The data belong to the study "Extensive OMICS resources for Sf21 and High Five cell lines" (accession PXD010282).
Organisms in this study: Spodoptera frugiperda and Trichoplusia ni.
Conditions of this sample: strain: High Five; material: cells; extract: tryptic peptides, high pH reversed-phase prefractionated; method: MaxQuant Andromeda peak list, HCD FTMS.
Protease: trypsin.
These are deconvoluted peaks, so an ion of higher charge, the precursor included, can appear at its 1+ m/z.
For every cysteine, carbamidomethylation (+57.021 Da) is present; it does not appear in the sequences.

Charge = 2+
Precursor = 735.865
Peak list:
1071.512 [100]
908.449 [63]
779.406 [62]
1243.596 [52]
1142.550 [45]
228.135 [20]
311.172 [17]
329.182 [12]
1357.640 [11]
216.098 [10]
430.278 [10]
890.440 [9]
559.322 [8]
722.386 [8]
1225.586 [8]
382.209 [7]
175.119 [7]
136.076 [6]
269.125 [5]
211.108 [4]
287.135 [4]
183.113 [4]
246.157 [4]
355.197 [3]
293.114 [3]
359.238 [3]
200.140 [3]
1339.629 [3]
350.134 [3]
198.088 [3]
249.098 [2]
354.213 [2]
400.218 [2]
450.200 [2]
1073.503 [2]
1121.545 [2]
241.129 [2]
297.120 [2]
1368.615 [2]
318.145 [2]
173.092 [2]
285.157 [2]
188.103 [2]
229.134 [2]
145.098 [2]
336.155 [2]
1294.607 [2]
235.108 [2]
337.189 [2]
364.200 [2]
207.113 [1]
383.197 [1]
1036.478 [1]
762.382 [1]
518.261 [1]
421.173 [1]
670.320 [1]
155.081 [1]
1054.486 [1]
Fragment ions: 136.076 -> Y immonium, 145.098 -> internal TA-CO, 155.081 -> internal TA-H2O, 173.092 -> internal TA, 175.119 -> y1, 188.103 -> internal NT-CO, 198.088 -> internal NT-H2O, 200.140 -> a2, 207.113 -> internal AY-CO, 211.108 -> b2-NH3, 216.098 -> internal NT, 228.135 -> b2, 235.108 -> internal AY, 246.157 -> y2, 269.125 -> internal NTA-H2O, 287.135 -> internal NTA, 293.114 -> internal YE, 311.172 -> b3-H2O, 318.145 -> internal TAY-H2O, 329.182 -> b3, 336.155 -> internal TAY, 350.134 -> internal YEG, 359.238 -> y3, 382.209 -> b4-H2O, 383.197 -> b4-NH3, 400.218 -> b4, 421.173 -> internal AYEG, 430.278 -> y4, 450.200 -> internal NTAY, 559.322 -> y5, 670.320 -> y12-H2O^2, 722.386 -> y6, 762.382 -> y7-NH3, 779.406 -> y7, 890.440 -> y8-H2O, 908.449 -> y8, 1054.486 -> y9-NH3, 1071.512 -> y9, 1142.550 -> y10, 1225.586 -> b11, 1243.596 -> y11, 1339.629 -> y12-H2O, 1357.640 -> y12
Leading candidate: INTAYEGYEALAR
How sure: almost certain, 99%
Modifications: none
Formula: C65H99N17O22
Intensity explained: 94%
From protein: Trans-1,2-dihydrobenzene-1,2-diol dehydrogenase (LOC113501943, A0A7E5WEE2)
Organism: Trichoplusia ni
Neutral mass: 1469.715 Da
Residues whose order the peaks leave open: none